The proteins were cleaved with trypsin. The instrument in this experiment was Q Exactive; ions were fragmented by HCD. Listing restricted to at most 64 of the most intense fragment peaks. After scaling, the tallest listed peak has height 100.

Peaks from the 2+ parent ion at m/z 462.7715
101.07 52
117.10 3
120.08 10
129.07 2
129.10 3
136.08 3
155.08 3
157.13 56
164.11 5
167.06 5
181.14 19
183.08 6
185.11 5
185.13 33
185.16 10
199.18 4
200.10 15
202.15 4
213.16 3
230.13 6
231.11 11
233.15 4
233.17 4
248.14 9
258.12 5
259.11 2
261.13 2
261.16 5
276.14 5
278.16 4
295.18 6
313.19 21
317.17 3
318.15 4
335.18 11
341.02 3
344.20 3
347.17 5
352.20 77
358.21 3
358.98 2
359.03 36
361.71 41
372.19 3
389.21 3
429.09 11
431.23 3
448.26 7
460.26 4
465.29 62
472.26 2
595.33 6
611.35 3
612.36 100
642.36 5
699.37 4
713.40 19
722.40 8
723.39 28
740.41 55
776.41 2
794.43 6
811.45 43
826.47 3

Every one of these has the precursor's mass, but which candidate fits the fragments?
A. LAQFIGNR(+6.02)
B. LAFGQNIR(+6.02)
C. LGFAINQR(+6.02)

Selected: A, LAQFIGNR(+6.02).

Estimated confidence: secure
Assigned peaks: imm Q 101.07, imm F 120.08, a2 157.13, y1-NH3 164.11, y1 181.14, b2 185.13, int(AQ) 200.10, y4++ 233.15, int(FI-CO) 233.17, int(QF-CO) 248.14, int(FI) 261.16, int(QF) 276.14, y2-NH3 278.16, y2 295.18, b3 313.19, y3-NH3 335.18, int(AQF) 347.17, y3 352.20, y4-NH3 448.26, b4 460.26, y4 465.29, y5-NH3 595.33, y5 612.36, y6-NH3 723.39, y6 740.41, y7-NH3 794.43, y7 811.45